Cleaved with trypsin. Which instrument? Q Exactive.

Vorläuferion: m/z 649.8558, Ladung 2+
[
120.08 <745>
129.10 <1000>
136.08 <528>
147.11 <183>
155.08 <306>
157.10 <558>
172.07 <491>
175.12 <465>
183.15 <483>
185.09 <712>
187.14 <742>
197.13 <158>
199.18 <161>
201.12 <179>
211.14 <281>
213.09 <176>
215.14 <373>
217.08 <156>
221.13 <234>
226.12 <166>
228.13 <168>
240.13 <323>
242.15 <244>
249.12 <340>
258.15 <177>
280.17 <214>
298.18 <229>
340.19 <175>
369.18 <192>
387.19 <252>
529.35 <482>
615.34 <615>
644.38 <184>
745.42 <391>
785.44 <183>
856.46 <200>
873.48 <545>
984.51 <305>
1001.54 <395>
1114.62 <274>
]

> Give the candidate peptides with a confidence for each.
SPLQQTDLLQR
Probability correct: 99%

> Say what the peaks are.
157.10 [a2]; 175.12 [y1]; 185.09 [b2]; 280.17 [b3-H2O]; 298.18 [b3]; 529.35 [y4]; 644.38 [y5]; 745.42 [y6]; 856.46 [y7-NH3]; 873.48 [y7]; 984.51 [y8-NH3]; 1001.54 [y8]; 1114.62 [y9]

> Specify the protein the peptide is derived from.
Fimbrin (AA0117_g4991, A0A4Q4NKE8, Alternaria alternata), residues 342 to 352.

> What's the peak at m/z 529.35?
m/z 529.35 represents y4, namely the last 4 residues (LLQR), charge 1+.